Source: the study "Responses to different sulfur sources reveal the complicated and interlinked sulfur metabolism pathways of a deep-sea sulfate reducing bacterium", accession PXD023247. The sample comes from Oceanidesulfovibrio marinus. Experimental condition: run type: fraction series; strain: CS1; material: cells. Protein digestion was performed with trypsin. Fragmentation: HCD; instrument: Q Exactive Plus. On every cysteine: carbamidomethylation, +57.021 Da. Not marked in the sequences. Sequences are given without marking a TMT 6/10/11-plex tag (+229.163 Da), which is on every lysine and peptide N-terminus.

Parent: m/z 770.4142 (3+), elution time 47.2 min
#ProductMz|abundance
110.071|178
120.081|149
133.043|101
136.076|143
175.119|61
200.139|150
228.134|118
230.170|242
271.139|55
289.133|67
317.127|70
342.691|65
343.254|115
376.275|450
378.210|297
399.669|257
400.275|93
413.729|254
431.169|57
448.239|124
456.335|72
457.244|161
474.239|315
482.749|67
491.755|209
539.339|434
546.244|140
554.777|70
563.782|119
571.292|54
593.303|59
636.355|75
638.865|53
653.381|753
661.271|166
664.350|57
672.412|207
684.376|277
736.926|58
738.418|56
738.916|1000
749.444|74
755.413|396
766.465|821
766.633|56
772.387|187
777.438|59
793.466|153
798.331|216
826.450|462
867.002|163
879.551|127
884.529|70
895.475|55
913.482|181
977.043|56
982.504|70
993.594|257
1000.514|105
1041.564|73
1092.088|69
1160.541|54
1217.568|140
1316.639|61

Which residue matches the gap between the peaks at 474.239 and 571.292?
The spacing of 97.053 matches proline (P), whose residue mass is 97.053.

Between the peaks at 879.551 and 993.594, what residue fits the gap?
The peaks are 114.043 apart, matching asparagine (N) with residue mass 114.043.

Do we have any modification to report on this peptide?
The answer is no.

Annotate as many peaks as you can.
133.043 -> immonium C(cam) | 136.076 -> immonium Y | 200.139 -> int. NI-CO | 228.134 -> int. NI | 230.170 -> cleaved tag | 271.139 -> int. GVN | 317.127 -> int. CGV | 376.275 -> y(1) | 431.169 -> int. CGVN | 474.239 -> b(2) | 539.339 -> y(2) | 571.292 -> b(3) | 636.355 -> y(3)-NH3 | 653.381 -> y(3) | 684.376 -> b(4) | 749.444 -> y(4)-NH3 | 755.413 -> b(5) | 766.465 -> y(4) | 826.450 -> b(6) | 879.551 -> y(5) | 895.475 -> b(7)-H2O | 913.482 -> b(7) | 982.504 -> b(8)-H2O | 993.594 -> y(6) | 1000.514 -> b(8) | 1160.541 -> b(9) | 1217.568 -> b(10) | 1316.639 -> b(11)

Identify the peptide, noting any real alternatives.
EDPLAASSCGVNILNYK
Conf.: almost certain